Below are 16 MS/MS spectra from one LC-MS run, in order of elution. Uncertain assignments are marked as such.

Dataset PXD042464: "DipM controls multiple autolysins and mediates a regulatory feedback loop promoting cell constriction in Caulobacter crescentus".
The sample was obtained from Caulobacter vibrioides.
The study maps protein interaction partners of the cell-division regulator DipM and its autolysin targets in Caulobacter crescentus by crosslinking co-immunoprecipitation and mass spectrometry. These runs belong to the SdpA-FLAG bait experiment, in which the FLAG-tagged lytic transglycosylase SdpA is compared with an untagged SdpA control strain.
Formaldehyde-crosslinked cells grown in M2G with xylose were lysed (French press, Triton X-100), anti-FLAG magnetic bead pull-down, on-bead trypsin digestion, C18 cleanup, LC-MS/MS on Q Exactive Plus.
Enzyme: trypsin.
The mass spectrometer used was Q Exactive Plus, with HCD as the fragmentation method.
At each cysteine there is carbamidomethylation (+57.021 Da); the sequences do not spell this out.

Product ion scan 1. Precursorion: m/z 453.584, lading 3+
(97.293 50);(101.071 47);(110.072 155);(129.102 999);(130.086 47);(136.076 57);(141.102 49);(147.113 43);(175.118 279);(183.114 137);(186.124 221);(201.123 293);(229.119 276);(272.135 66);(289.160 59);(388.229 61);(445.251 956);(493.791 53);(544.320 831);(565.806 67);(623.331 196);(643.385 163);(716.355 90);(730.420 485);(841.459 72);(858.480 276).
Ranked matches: {"IDSGKQSVVGVNR": "high, 99%"}
PTMs: none; Chemical formula: C56H99N19O20; Source protein: Methylmalonyl-CoA mutase (CCNA_02459, A0A0H3C9U4); Observed mass: 1357.730 Da; Residues the ladder does not order: S3-G4
Labelled peaks: 175.118 -> y1 +R, 289.160 -> y2 +N, 388.229 -> y3 +V, 445.251 -> y4 +G, 544.320 -> y5 +V, 643.385 -> y6 +V, 730.420 -> y7 +S, 858.480 -> y8 +Q, 493.791 -> y9^2 +K, 623.331 -> y12^2 +DSG, 229.119 -> b2 +ID, 716.355 -> b7, 272.135 -> y2-17, 841.459 -> y8-17, 201.123 -> a2, 186.124 -> int GK, 101.071 -> immonium Q

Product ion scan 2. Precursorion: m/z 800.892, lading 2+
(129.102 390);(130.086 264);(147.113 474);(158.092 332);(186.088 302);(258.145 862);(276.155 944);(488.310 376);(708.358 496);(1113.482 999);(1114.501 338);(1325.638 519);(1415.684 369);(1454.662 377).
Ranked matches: {"NAPEERVDSDIVEK": "fairly high, 90%"}
PTMs: none; Chemical formula: C66H109N19O27; Source protein: Small ribosomal subunit protein uS5 (rpsE, B8H4F1); Observed mass: 1599.769 Da; Residues the ladder does not order: N1-A2, P3-D10, I11-V12
Labelled peaks: 147.113 -> y1 +K, 276.155 -> y2 +E, 488.310 -> y4 +IV, 1415.684 -> y12, 708.358 -> y12^2, 186.088 -> b2 +NA, 1113.482 -> b10, 1325.638 -> b12 +IV, 1454.662 -> b13 +E, 129.102 -> y1-18, 130.086 -> y1-17, 258.145 -> y2-18, 158.092 -> a2

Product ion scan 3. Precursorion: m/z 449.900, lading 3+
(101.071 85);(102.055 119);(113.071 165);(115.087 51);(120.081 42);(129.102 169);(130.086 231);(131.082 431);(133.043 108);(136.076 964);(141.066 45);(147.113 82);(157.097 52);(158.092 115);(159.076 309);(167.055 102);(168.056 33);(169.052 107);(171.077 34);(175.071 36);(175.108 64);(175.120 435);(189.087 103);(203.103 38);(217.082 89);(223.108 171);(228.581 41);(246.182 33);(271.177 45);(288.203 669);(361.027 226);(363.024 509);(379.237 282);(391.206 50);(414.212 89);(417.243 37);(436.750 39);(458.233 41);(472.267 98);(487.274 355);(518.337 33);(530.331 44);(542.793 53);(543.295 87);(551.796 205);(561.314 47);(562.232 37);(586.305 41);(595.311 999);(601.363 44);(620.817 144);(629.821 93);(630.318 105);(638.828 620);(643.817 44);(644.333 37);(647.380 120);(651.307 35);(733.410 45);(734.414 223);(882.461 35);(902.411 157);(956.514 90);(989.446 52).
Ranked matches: {"ASSETDRALELR": "high, 99%"}
PTMs: none; Chemical formula: C54H94N18O22; Source protein: RNA polymerase-binding transcription factor DksA (dksA, B8H0C0); Observed mass: 1346.678 Da; Residues the ladder does not order: none
Labelled peaks: 175.120 -> y1 +R, 288.203 -> y2 +L, 417.243 -> y3 +E, 530.331 -> y4 +L, 601.363 -> y5 +A, 379.237 -> y6^2 +R, 436.750 -> y7^2 +D, 487.274 -> y8^2 +T, 551.796 -> y9^2 +E, 595.311 -> y10^2 +S, 638.828 -> y11^2 +S, 159.076 -> b2 +AS, 158.092 -> y1-17, 271.177 -> y2-17, 956.514 -> y8-17, 542.793 -> y9-18^2, 586.305 -> y10-18^2, 629.821 -> y11-18^2, 630.318 -> y11-17^2, 141.066 -> b2-18, 131.082 -> a2, 175.071 -> int SS, 189.087 -> int SE-28, 217.082 -> int SE, 102.055 -> immonium E

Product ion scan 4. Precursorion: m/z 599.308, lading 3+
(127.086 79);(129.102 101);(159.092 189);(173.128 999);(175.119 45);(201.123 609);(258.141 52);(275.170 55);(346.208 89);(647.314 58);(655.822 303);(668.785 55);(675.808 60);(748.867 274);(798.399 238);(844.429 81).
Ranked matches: {"SLVWDEAENRIHAQK": "fairly high, 90%"}
PTMs: none; Chemical formula: C78H122N24O25; Source protein: Ornithine carbamoyltransferase (argF, Q9A653); Observed mass: 1794.902 Da; Residues the ladder does not order: S1-L2, D5-H12, Q14-K15
Labelled peaks: 275.170 -> y2 +QK, 346.208 -> y3 +A, 655.822 -> y11^2, 748.867 -> y12^2 +W, 798.399 -> y13^2 +V, 201.123 -> b2 +SL, 129.102 -> y1-18, 258.141 -> y2-17, 647.314 -> y11-17^2, 173.128 -> a2, 159.092 -> immonium W

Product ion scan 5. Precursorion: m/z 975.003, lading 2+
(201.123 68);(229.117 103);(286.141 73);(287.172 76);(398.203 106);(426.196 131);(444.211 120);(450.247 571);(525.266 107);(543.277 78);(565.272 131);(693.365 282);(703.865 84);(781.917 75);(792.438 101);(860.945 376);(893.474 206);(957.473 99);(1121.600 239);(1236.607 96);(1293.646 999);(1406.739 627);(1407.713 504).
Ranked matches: {"VEGTGVLGDEVTVKDGFAR": "high, 99%"}
PTMs: none; Chemical formula: C84H137N23O30; Source protein: Large ribosomal subunit protein bL9 (rplI, B8GVN4); Observed mass: 1947.991 Da; Residues the ladder does not order: V1-E2, E10-V11, G16-R19
Labelled peaks: 450.247 -> y4, 565.272 -> y5 +D, 693.365 -> y6 +K, 792.438 -> y7 +V, 893.474 -> y8 +T, 1121.600 -> y10 +EV, 1236.607 -> y11 +D, 1293.646 -> y12 +G, 1406.739 -> y13 +L, 703.865 -> y13^2, 781.917 -> y15^2 +GV, 860.945 -> y17^2 +GT, 229.117 -> b2 +VE, 286.141 -> b3 +G, 444.211 -> b5 +TG, 543.277 -> b6 +V, 426.196 -> b5-18, 525.266 -> b6-18, 201.123 -> a2

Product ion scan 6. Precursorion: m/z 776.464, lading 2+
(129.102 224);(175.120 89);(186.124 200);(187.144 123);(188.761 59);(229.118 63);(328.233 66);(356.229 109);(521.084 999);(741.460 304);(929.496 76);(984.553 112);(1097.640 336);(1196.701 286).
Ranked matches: {"GKGIVLNEPSVVALR": "fairly high, 90%"}
PTMs: none; Chemical formula: C69H122N20O20; Source protein: Cell shape-determining protein MreB (mreB, A0A0H3C7V4); Observed mass: 1550.913 Da; Residues the ladder does not order: G1-K2, G3-I4, N7-E8, P9-L14
Labelled peaks: 175.120 -> y1 +R, 741.460 -> y7, 984.553 -> y9 +NE, 1097.640 -> y10 +L, 1196.701 -> y11 +V, 186.124 -> b2 +GK, 356.229 -> b4 +GI, 328.233 -> a4

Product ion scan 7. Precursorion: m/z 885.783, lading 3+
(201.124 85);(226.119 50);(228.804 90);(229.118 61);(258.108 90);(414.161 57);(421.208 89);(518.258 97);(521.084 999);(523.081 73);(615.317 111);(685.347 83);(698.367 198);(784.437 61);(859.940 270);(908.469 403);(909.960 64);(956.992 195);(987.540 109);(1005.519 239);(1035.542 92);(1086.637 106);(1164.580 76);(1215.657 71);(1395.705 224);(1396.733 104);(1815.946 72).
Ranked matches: {"LSSDAATPPPPPEPPPEEPFRADLK": "fairly high, 90%"}
PTMs: none; Chemical formula: C120H183N29O39; Source protein: Multimodular transpeptidase-transglycosylase PbpC (pbpC, A0A0H3CES2); Observed mass: 2654.327 Da; Residues the ladder does not order: L1-S2, S3-T7, P11-E13, P14-K25
Labelled peaks: 698.367 -> y12^2, 859.940 -> y15^2 +PPE, 908.469 -> y16^2 +P, 956.992 -> y17^2 +P, 1005.519 -> y18^2 +P, 201.124 -> b2 +LS, 229.118 -> int DL, 258.108 -> int DAA, 421.208 -> int PPPE, 518.258 -> int PPPPE, 615.317 -> int PPPPPE

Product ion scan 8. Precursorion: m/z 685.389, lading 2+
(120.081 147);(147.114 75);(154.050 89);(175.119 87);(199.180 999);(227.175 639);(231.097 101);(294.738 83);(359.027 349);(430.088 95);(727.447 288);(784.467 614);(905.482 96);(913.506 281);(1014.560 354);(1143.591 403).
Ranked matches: {"ILETEGPAALSLR": "high, 99%"}
PTMs: none; Chemical formula: C60H104N16O20; Source protein: TetR-family transcriptional regulator (CCNA_02287, A0A0H3CA16); Observed mass: 1368.763 Da; Residues the ladder does not order: P7-L12
Labelled peaks: 175.119 -> y1 +R, 727.447 -> y7, 784.467 -> y8 +G, 913.506 -> y9 +E, 1014.560 -> y10 +T, 1143.591 -> y11 +E, 227.175 -> b2 +IL, 199.180 -> a2, 231.097 -> int ET

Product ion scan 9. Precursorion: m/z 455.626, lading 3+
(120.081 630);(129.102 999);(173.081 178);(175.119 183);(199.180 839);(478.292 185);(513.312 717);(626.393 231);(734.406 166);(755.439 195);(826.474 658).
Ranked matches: {"LIALKAEIPQLR": "fairly high, 90%"}
PTMs: none; Chemical formula: C63H113N17O16; Source protein: Glycosyl transferase family protein (CCNA_00502, A0A0H3C700); Observed mass: 1363.856 Da; Residues the ladder does not order: L1-K5, P9-L11
Labelled peaks: 175.119 -> y1 +R, 513.312 -> y4 +PQL, 626.393 -> y5 +I, 755.439 -> y6 +E, 826.474 -> y7 +A, 199.180 -> a2

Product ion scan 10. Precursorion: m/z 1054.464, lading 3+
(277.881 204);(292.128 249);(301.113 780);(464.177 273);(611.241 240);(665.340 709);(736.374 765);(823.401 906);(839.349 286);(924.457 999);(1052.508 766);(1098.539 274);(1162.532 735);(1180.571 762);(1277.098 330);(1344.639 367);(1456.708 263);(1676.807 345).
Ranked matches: {"ADNYFEVACDDGKGYIYQQTSATGAFNR": "fairly high, 90%"}
PTMs: only the fixed ones; Chemical formula: C137H197N37O48S; Source protein: Uncharacterized protein (CCNA_00398, A0A0H3C6R0); Observed mass: 3160.370 Da; Residues the ladder does not order: A1-N3, E6-V7, A8-K13, G14-Y15, I16-Y17, T23-R28
Labelled peaks: 665.340 -> y6, 736.374 -> y7 +A, 823.401 -> y8 +S, 924.457 -> y9 +T, 1052.508 -> y10 +Q, 1180.571 -> y11 +Q, 1456.708 -> y13 +IY, 1676.807 -> y15 +GY, 301.113 -> b3 +ADN, 464.177 -> b4 +Y, 611.241 -> b5 +F, 839.349 -> b7 +EV, 292.128 -> int YQ

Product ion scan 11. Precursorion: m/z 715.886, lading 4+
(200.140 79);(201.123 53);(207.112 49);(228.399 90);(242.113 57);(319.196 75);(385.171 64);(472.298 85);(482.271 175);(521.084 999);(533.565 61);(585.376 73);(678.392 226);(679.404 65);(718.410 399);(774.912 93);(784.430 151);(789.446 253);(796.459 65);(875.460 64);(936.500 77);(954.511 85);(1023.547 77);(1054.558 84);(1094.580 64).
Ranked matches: {"DRPLPVFGTAKPGETVTASFAGQTLTAK": "fairly high, 90%"}
PTMs: none; Chemical formula: C128H206N34O40; Source protein: Sialic acid-specific 9-O-acetylesterase (CCNA_03151, A0A0H3CCH7); Observed mass: 2859.515 Da; Residues the ladder does not order: D1-L4, P5-V6, F7-A10, K11-T17, G22-L25, T26-K28
Labelled peaks: 319.196 -> y3 +TAK, 718.410 -> y7, 789.446 -> y8 +A, 936.500 -> y9 +F, 1023.547 -> y10 +S, 1094.580 -> y11 +A, 482.271 -> b4, 678.392 -> b6 +PV, 1054.558 -> b10, 200.140 -> y2-18, 201.123 -> y2-17, 774.912 -> b15-18^2, 875.460 -> b17-17^2, 385.171 -> int PGET

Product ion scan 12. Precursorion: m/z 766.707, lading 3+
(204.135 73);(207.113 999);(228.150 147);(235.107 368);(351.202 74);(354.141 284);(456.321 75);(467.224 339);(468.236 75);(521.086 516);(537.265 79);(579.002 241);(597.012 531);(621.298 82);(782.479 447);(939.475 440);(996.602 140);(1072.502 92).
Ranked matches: {"SFADPSLDRYPGADVGIGEFGK": "low, 60%"}
Observed mass: 2297.099 Da
Labelled peaks: 204.135 -> y2 +GK, 351.202 -> y3 +F, 537.265 -> y5 +GE, 939.475 -> y18^2, 235.107 -> b2 +SF, 207.113 -> a2

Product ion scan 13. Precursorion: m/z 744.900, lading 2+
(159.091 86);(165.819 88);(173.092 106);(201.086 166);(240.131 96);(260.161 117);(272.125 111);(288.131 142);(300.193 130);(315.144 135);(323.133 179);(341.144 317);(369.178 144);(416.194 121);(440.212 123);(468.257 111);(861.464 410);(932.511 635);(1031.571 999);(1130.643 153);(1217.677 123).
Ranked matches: {"EAASVVATTLEEIR": "fairly high, 90%"}
PTMs: none; Chemical formula: C63H109N17O24; Source protein: diguanylate cyclase (dgcB, A0A0H3CAN8); Observed mass: 1487.785 Da; Residues the ladder does not order: E1-A2, T8-R14
Labelled peaks: 861.464 -> y7, 932.511 -> y8 +A, 1031.571 -> y9 +V, 1130.643 -> y10 +V, 1217.677 -> y11 +S, 201.086 -> b2 +EA, 272.125 -> b3 +A, 341.144 -> b4-18, 440.212 -> b5-18, 173.092 -> a2

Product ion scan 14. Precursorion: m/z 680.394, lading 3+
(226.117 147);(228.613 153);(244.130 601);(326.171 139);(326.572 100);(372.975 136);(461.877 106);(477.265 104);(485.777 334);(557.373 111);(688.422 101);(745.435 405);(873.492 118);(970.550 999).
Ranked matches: {"LKSVVQSLDVPQGMGLIVR": "fairly high, 90%"}
PTMs: none; Chemical formula: C90H159N25O26S; Source protein: Ribonuclease E (rne, A0A0H3CAR6); Observed mass: 2038.160 Da; Residues the ladder does not order: L1-D9, V10-P11, G13-M14, G15-R19
Labelled peaks: 557.373 -> y5, 745.435 -> y7 +GM, 873.492 -> y8 +Q, 970.550 -> b9, 485.777 -> b9^2, 477.265 -> b9-17^2, 226.117 -> int PQ

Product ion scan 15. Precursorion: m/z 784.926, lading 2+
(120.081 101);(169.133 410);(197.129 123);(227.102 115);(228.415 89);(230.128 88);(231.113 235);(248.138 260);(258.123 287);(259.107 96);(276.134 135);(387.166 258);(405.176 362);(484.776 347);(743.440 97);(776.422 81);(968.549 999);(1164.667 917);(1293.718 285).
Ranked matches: {"QFEPVPQLLENVR": "fairly high, 90%"}
PTMs: none; Chemical formula: C71H113N19O21; Source protein: Phosphoglucosamine mutase (glmM, B8GXK7); Observed mass: 1567.837 Da; Residues the ladder does not order: Q1-F2, P4-V5, P6-Q7, L8-R13
Labelled peaks: 743.440 -> y6, 968.549 -> y8 +PQ, 484.776 -> y8^2, 1164.667 -> y10 +PV, 1293.718 -> y11 +E, 276.134 -> b2 +QF, 405.176 -> b3 +E, 258.123 -> b2-18, 259.107 -> b2-17, 387.166 -> b3-18, 248.138 -> a2, 169.133 -> int PV-28, 197.129 -> int PV, 227.102 -> int EP, 120.081 -> immonium F

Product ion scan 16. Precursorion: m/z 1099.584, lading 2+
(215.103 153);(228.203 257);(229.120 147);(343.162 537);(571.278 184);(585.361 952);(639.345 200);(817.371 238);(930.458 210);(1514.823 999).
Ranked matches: {"AGVDVELPDGEAYALIPELVK": "low, 60%"}
Observed mass: 2197.153 Da
Labelled peaks: 585.361 -> y5, 1514.823 -> y14, 343.162 -> b4, 571.278 -> b6 +VE, 215.103 -> int VD, 229.120 -> int VE